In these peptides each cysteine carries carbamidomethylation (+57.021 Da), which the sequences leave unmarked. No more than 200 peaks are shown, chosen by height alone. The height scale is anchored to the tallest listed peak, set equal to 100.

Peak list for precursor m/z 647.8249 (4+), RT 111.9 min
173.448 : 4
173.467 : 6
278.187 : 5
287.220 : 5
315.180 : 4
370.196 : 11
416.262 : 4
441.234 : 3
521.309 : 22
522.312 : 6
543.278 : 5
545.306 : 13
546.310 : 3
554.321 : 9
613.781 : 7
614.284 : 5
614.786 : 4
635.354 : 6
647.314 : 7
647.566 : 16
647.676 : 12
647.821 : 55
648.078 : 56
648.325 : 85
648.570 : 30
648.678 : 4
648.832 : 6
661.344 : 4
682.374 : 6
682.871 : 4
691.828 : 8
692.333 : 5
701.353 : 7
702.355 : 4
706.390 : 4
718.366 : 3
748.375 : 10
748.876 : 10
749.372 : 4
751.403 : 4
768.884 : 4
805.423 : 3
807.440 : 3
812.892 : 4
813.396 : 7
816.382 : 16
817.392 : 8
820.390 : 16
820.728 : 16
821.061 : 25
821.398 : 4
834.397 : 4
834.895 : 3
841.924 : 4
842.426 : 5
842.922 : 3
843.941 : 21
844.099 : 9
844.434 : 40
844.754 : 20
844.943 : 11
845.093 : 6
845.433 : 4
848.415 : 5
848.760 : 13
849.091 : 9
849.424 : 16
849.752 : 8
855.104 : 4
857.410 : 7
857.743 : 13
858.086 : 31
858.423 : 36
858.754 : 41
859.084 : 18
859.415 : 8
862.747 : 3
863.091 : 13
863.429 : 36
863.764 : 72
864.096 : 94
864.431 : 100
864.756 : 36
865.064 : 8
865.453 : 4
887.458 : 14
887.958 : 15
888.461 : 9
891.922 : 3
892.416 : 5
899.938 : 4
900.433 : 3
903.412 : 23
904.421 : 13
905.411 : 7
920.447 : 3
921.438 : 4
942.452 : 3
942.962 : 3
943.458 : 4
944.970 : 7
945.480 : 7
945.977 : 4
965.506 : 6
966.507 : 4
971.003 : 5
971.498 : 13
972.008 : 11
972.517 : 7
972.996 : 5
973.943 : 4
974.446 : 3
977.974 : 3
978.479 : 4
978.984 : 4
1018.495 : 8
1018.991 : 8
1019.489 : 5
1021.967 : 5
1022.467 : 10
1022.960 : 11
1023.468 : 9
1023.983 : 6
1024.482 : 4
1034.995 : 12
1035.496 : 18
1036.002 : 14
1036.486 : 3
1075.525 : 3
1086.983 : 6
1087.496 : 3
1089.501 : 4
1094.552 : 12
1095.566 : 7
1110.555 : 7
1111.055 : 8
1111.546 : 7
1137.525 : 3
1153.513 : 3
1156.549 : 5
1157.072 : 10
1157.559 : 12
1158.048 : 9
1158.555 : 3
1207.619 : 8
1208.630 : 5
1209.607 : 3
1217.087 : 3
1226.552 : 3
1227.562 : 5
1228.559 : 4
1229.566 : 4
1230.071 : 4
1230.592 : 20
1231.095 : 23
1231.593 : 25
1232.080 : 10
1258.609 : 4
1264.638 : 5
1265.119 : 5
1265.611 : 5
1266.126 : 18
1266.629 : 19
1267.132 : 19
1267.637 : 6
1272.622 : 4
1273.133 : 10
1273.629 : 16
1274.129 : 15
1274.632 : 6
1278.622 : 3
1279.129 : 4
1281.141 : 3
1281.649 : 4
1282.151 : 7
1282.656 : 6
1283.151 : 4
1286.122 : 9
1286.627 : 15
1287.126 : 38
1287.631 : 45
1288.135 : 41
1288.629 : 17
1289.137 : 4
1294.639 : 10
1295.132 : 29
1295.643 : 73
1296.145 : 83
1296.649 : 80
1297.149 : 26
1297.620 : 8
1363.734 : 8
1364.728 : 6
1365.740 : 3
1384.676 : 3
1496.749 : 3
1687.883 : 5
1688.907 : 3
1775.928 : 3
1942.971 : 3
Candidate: IFVGSNATGTELRHWSDM[+15.9949]LANPR (99%)
Modified residues: oxidation on M18; Calculated mass: 2587.2602 Da; Precursor mass error: +4.0 ppm; Explained intensity: 43%; Cleavages seen: 17 of 22; Organism: Mus musculus
Labelled peaks: c2+ 278.187, z3+ 370.196, z4+ 441.234, c5+ 521.309, c5+ 13C 522.312, z5+ 554.321, z10++ 613.781, z10++ 13C 614.284, z10++ 13C2 614.786, c6+ 635.354, precursor++++ 647.821, c13++ 682.374, c13++ 13C 682.871, z11++ 691.828, z11++ 13C 692.333, z6+ 701.353, z6+ 13C 702.355, c7+ 706.390, z12++ 748.375, z12++ 13C 748.876, z12++ 13C2 749.372, c8+ 807.440, z13++ 812.892, z13++ 13C 813.396, z7+ 816.382, z7+H+ 817.392, z22+++ 820.390, z22+++ 13C 820.728, z22+++ 13C2 821.061, z22+++ 13C3 821.398, precursor+++ 863.429, precursor+++ 13C 863.764, precursor+++ 13C2 864.096, precursor+++ 13C3 864.431, c16++ 887.458, c16++ 13C 887.958, c16++ 13C2 888.461, z15++ 891.922, z15++ 13C 892.416, z8+ 903.412, z8+H+ 904.421, z16++ 942.452, z16++ 13C 942.962, z16++ 13C2 943.458, c17++ 944.970, c17++ 13C 945.480, c17++ 13C2 945.977, c10+ 965.506, c10+ 13C 966.507, z17++ 977.974, z17++ 13C 978.479, z17++ 13C2 978.984, c18++ 1018.495, c18++ 13C 1018.991, c18++ 13C2 1019.489, z18++ 1034.995, z18++ 13C 1035.496, z18++ 13C2 1036.002, z9+ 1089.501, c11+ 1094.552, c20++ 1110.555, c20++ 13C 1111.055, z21++ 1156.549, c12+ 1207.619, c12+ 13C 1208.630, z10+ 1226.552, z10+H+ 1227.562, z10+H+ 13C 1228.559, z10+H+ 13C2 1229.566, precursor++ 1294.639, precursor++ 13C 1295.132, precursor++ 13C2 1295.643, precursor++ 13C3 1296.145, c13+ 1363.734, c13+ 13C 1364.728, c13+ 13C2 1365.740, z12+H+ 1496.749

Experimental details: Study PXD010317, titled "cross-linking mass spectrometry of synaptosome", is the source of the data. The sample was obtained from Mus musculus. Sample conditions: run type: fraction series; strain: C57BL/6; material: cerebellum; extract: synaptosome fraction; treatment: DSSO cross-linking; fraction: SCX fraction 19. The digest was prepared with trypsin. Spectra from LTQ Orbitrap Elite, fragmentation method ETD.